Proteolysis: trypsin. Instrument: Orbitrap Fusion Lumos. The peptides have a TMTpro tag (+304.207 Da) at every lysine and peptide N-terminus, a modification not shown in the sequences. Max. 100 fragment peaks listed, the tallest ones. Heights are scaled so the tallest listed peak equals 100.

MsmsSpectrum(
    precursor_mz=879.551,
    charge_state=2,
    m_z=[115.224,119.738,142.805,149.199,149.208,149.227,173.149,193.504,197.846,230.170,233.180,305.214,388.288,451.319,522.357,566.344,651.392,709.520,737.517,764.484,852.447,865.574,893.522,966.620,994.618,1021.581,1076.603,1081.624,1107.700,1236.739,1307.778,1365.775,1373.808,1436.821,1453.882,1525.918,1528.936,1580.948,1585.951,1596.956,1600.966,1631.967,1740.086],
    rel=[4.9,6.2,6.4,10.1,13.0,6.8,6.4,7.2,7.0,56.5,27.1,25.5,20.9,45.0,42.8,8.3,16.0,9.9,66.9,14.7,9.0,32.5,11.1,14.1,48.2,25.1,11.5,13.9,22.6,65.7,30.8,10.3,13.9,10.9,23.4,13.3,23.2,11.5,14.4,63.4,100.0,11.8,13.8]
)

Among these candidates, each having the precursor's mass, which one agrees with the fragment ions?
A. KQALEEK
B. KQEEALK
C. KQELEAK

C - KQELEAK.

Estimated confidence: very high
Fragment assignments:
- y1, 451.319
- y2, 522.357
- y3, 651.392
- y4, 764.484
- y5, 893.522
- y6, 1021.581
- b1, 737.517
- b2, 865.574
- b3, 994.618
- b4, 1107.700
- b5, 1236.739
- b6, 1307.778
- a1, 709.520
- a3, 966.620
- cleaved tag, 305.214